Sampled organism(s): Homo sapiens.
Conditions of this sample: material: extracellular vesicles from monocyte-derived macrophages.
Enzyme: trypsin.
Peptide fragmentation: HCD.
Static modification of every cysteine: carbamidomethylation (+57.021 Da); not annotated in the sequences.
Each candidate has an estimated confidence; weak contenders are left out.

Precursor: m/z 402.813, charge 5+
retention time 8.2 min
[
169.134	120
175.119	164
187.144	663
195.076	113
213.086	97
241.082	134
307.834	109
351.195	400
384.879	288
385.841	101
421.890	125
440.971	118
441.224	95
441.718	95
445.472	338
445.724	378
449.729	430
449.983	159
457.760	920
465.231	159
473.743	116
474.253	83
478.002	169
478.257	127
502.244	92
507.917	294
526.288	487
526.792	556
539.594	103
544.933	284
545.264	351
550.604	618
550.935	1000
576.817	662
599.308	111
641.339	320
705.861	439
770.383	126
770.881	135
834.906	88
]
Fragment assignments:
m/z 175.119: y1
m/z 457.760: y7 2+
m/z 526.288: y8 2+
m/z 351.195: y8 3+
m/z 576.817: y9 2+
m/z 384.879: y9 3+
m/z 641.339: y10 2+
m/z 705.861: y11 2+
m/z 770.383: y12 2+
m/z 599.308: y14 3+
m/z 187.144: a2
m/z 526.792: y8 2+ isotope
m/z 770.881: y12 2+ isotope
Interpretation: TLKQEEETHIRNEQVR (prob. 0.99)
PTMs: none
Theoretical neutral mass: 2009.0290 Da
Matched intensity: 47%
Bonds covered: 8 of 15
Measured neutral mass: 2009.029 Da
Order not shown by the fragments: T1-L2, K3-Q4, I10-V15